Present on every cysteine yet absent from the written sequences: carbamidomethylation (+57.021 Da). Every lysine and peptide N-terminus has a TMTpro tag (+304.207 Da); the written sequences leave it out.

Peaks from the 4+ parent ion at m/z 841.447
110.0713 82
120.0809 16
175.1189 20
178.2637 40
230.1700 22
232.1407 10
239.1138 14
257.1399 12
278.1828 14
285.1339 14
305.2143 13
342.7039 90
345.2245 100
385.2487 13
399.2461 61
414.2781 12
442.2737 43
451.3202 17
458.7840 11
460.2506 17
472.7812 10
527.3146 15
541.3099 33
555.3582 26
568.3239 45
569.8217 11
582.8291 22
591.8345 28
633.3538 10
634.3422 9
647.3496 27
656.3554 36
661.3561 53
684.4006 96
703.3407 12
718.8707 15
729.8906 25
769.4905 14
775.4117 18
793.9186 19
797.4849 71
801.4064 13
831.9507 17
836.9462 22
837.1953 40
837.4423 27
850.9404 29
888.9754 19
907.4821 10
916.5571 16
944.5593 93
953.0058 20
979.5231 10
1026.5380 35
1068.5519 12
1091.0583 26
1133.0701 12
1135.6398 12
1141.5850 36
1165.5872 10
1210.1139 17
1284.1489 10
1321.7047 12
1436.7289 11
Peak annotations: 110.07 is immonium H, 120.08 is immonium F, 175.12 is y1, 232.14 is y2, 239.11 is HT internal, 257.14 is FH-28 internal, 278.18 is b2^2, 285.13 is FH internal, 305.21 is cleaved tag, 342.70 is b3^2, 345.22 is y3, 399.25 is b4^2, 414.28 is a1, 442.27 is b1, 460.25 is y4, 472.78 is b5^2, 541.31 is b6^2, 555.36 is b2, 568.32 is y7^2, 582.83 is b7-18^2, 591.83 is b7^2, 647.35 is b8-18^2, 656.36 is b8^2, 661.36 is y9^2, 684.40 is b3, 703.34 is y6, 718.87 is y10^2, 729.89 is b9^2, 769.49 is a4, 775.41 is y11^2, 793.92 is b10^2, 797.48 is b4, 831.95 is y12^2, 836.95 is precursor-18^4, 837.20 is precursor-17^4, 837.44 is precursor-17^4 13C, 850.94 is b11^2, 888.98 is y13^2, 907.48 is b12^2, 916.56 is a5, 944.56 is b5, 953.01 is y14^2, 1026.54 is y15^2, 1091.06 is y16^2, 1133.07 is y17-17^2, 1135.64 is y7, 1141.59 is y17^2, 1210.11 is y18^2, 1321.70 is y9, 1436.73 is y10
First choice: HLEIFHTEFQNLLDADKNEDLGR (prob. 0.99)
PTMs: only the fixed ones; Calculated monoisotopic mass: 3361.7552 Da; Explained intensity: 88%; Backbone bonds with an ion: 20 of 22; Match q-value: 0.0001; Protein's organism: Mus musculus; Observed mass: 3361.759 Da; Stretches of unproven order: A15-D16, N18-E19

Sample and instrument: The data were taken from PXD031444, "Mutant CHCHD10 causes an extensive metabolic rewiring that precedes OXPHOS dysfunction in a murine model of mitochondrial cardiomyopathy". The sample material stems from Mus musculus. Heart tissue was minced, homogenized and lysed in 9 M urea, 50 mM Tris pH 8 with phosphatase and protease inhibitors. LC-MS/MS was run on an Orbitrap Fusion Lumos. enzyme=trypsin. Instrument used: Orbitrap Fusion Lumos. Fragmentation used: HCD.